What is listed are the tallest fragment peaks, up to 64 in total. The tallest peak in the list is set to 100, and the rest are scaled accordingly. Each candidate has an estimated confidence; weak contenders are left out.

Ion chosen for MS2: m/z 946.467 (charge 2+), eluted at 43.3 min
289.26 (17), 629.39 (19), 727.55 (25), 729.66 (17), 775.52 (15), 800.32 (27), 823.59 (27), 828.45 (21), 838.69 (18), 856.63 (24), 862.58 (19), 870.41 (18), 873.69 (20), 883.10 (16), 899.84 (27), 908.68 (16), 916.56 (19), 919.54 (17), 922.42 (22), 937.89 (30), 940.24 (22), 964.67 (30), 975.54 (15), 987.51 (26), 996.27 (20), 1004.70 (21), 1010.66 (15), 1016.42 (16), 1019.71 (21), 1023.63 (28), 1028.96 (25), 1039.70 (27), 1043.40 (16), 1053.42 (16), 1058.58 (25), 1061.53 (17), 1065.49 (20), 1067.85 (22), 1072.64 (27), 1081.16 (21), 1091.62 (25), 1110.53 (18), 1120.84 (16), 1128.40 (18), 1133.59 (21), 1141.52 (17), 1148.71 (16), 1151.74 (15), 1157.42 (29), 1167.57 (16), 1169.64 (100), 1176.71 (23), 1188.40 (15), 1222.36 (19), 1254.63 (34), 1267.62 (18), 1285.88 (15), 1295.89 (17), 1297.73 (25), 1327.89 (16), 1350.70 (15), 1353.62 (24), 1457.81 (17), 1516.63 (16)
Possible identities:
#1 TDFAC[+57.0215]KPGVDYVYKTK - firm
PTMs: carbamidomethylation on C5
Chemical formula: C86H130N20O26S
Share of listed intensity explained: 25%
Cleavages seen: 10 of 15
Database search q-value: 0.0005
Species: Pogona vitticeps
Observed mass: 1890.919 Da
Ions assigned:
y12^2: 729.66
y14^2: 838.69
y7: 916.56
p-H2O^2: 937.89
y9: 1072.64
b10: 1091.62
y10: 1169.64
b11: 1254.63
y11: 1297.73
b12: 1353.62
y12: 1457.81
b13: 1516.63

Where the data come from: Species of origin: Pogona vitticeps. Digestion enzyme: trypsin. The instrument used was Orbitrap Fusion Lumos. Fragment tolerance: 0.5 m/z.